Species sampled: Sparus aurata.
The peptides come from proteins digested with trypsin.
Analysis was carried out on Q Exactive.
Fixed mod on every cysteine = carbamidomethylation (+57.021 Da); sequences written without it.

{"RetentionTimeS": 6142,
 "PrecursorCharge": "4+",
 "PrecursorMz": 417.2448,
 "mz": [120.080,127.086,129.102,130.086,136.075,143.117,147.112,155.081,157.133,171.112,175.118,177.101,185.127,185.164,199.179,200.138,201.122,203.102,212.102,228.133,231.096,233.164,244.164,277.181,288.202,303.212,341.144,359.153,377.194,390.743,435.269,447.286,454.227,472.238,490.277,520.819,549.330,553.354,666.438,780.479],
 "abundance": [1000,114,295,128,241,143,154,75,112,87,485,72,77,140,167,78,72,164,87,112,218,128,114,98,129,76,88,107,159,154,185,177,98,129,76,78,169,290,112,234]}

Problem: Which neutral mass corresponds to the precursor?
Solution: It is 1664.950 Da, since (m/z − 1.00728) × 4 gives that value.

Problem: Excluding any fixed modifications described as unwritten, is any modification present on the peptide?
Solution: No, nothing to report.

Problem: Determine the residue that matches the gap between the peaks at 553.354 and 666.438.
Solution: The difference is 113.084, which corresponds to leucine or isoleucine (L/I), residue mass 113.084.

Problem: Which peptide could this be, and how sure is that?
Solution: {"TEIAGPGFINIHLKR": 0.90}

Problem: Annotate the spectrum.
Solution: 120.080: imm F, 127.086: internal GP-CO, 155.081: internal GP, 157.133: internal IA-CO, 175.118: y1+, 185.127: internal IA, 200.138: y3-NH3++, 203.102: a2+, 212.102: internal GPG, 228.133: internal IN, 231.096: b2+, 277.181: y4++, 303.212: y2+, 390.743: y6++, 447.286: y7++, 454.227: b5-H2O+, 472.238: b5+, 520.819: y8++, 549.330: y9++, 553.354: y4+, 666.438: y5+, 780.479: y6+

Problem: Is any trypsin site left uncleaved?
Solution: Count: 1. Location: after K14.

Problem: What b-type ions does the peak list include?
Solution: b2 and b5.